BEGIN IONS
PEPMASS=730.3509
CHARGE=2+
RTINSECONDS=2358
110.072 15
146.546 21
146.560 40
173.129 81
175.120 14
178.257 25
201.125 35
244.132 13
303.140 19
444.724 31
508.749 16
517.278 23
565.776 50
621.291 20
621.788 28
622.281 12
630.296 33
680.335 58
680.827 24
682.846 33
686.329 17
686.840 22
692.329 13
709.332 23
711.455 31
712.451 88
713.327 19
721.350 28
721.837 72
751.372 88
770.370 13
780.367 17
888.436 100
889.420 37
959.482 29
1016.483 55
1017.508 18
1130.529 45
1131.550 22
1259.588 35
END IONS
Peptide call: SLENGAHAYNREV
How sure: high
Modifications: none
Theoretical neutral mass: 1458.6852 Da
Error: +1.4 ppm
Stretches of unproven order: N10-V13
Ions assigned: y4 517.278, y5 680.335, y6 751.372, y7 888.436, y7^2 444.724, y8 959.482, y9 1016.483, y9^2 508.749, y10 1130.529, y10^2 565.776, y11 1259.588, y11^2 630.296, y12^2 686.840, b2 201.125, b7 709.332, b8 780.367, y11-H2O^2 621.291, y11-NH3^2 621.788, a2 173.129, prec-H2O^2 721.350, prec-NH3^2 721.837, immonium H 110.072

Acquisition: Sampled organism(s): Homo sapiens. The sample: clinical group: acute myeloid leukemia; extract: HLA-bound peptides (immunoprecipitation). No enzymatic digestion preceded the measurement of these peptides. Fragmentation was carried out by HCD.